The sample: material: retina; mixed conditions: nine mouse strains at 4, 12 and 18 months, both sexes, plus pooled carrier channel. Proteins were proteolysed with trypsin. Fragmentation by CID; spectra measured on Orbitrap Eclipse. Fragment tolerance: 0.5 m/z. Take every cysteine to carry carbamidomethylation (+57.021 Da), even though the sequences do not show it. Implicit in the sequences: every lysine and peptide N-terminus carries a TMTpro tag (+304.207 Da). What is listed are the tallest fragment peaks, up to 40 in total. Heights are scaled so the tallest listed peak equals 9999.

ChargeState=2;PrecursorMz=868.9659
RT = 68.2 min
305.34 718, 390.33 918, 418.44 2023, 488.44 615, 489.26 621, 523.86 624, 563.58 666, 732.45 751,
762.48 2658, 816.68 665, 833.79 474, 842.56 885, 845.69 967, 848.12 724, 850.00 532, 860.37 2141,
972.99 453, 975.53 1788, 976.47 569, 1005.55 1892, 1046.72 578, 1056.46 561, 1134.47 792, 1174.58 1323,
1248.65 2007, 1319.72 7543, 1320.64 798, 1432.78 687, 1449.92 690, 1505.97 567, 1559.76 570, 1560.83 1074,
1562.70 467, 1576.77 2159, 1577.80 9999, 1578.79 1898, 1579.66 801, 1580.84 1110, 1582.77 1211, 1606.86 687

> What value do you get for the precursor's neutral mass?
1735.917 Da [(m/z − 1.00728) × 2].

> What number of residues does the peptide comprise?
Peptide length = 12 residues.

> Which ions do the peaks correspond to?
a1 at 390.33 | b1 at 418.44 | b2 at 489.26 | b4 at 732.45 | y6 at 762.48 | b6 at 975.53 | b6+i at 976.47 | y8 at 1005.55 | b7 at 1046.72 | y9 at 1134.47 | b8 at 1174.58 | y10 at 1248.65 | y11 at 1319.72 | y11+i at 1320.64 | b10-17 at 1432.78 | b10 at 1449.92

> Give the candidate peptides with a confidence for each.
IANENEAQFQIR
ID confidence: 99%